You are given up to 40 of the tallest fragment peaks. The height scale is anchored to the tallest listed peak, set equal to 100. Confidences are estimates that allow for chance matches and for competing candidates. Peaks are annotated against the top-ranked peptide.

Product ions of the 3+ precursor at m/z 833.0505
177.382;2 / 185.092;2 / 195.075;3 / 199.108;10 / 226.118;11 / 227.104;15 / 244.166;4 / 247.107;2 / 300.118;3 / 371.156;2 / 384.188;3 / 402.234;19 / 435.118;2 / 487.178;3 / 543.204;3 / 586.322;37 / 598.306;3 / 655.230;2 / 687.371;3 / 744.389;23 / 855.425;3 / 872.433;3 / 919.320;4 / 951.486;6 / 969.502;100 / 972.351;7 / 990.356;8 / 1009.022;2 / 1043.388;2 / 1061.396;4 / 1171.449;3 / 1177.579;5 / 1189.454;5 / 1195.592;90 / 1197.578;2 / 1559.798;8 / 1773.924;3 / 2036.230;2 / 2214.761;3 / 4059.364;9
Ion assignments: 185.092 internal PS | 199.108 internal TP | 226.118 internal PQ | 227.104 internal PE | 300.118 b3-H2O | 371.156 b4-H2O | 384.188 internal PQGT | 402.234 y4 | 543.204 b6-H2O | 586.322 y6 | 598.306 y12(2+) | 687.371 y7 | 744.389 y8 | 855.425 y9-NH3 | 872.433 y9 | 919.320 b10 | 951.486 y10-H2O | 969.502 y10 | 972.351 b11-H2O | 990.356 b11 | 1043.388 b12-H2O | 1061.396 b12 | 1171.449 b14-H2O | 1177.579 y12-H2O | 1189.454 b14 | 1195.592 y12
Peptide candidates:
  ETSADGADDGAAAGLPEPQGTPSPASK, good
Modified residues: none
Chemical formula: C102H161N29O44
Calculated monoisotopic mass: 2496.1252 Da
Share of listed intensity explained: 89%
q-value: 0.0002
From protein: mRNA stability protein (BJF96_g7107, A0A2J8CPL0)
Location: 125-151
Measured neutral mass: 2496.130 Da

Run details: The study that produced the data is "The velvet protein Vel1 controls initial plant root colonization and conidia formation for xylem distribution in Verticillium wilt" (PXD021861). Source organism: Verticillium dahliae JR2. The peptides result from digestion with trypsin. Mass spectrometer: Q Exactive HF. Processing: isotope clusters collapsed and converted to charge 1; other peaks left as measured.